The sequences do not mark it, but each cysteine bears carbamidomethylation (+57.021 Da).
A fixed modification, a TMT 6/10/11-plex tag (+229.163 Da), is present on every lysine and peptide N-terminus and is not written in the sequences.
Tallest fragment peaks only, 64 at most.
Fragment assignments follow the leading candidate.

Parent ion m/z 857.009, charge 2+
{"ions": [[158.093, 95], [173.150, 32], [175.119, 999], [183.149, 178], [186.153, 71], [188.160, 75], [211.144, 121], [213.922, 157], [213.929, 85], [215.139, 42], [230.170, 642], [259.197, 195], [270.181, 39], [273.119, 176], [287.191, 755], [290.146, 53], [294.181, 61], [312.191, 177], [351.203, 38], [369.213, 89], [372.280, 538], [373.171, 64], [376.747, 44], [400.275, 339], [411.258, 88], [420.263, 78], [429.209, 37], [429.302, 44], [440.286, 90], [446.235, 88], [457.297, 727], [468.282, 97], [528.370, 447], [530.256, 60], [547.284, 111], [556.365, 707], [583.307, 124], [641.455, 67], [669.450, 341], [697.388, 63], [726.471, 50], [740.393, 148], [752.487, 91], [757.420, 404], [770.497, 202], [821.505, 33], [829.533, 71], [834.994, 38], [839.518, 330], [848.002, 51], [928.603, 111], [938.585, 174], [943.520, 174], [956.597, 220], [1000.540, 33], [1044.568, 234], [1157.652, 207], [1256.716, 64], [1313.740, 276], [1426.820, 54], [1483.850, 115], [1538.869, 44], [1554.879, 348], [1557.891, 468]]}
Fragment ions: 175.119 (y1), 290.146 (y2), 446.235 (y4), 547.284 (y5), 757.420 (y7), 943.520 (y9), 1044.568 (y10), 1157.652 (y11), 1256.716 (y12), 1313.740 (y13), 1426.820 (y14), 287.191 (b1), 400.275 (b2), 457.297 (b3), 556.365 (b4), 669.450 (b5), 770.497 (b6), 956.597 (b8), 158.093 (y1-17), 273.119 (y2-17), 429.209 (y4-17), 530.256 (y5-17), 740.393 (y7-17), 752.487 (b6-18), 839.518 (b7-18), 938.585 (b8-18), 259.197 (a1), 372.280 (a2), 429.302 (a3), 528.370 (a4), 641.455 (a5), 928.603 (a8), 848.002 (precursor-18^2), 183.149 (int PL-28), 211.144 (int PL), 215.139 (int LT), 270.181 (int LGV), 294.181 (int PLT-18), 312.191 (int PLT), 369.213 (int PLTG), 373.171 (int TGVD), 411.258 (int VPLT), 468.282 (int PLTGV), 583.307 (int PLTGVD), 230.170 (cleaved tag)
Rank 1: GLGVLTSVPLTGVDR 99%
Mods: only the fixed ones
Precursor neutral mass: 1712.003 Da
Residues the ladder does not order: S7-V8, P9-L10, G12-V13

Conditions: The protease used was trypsin. Recorded on Q Exactive HF. Charge deconvolution was applied to those fragments whose charge was readable.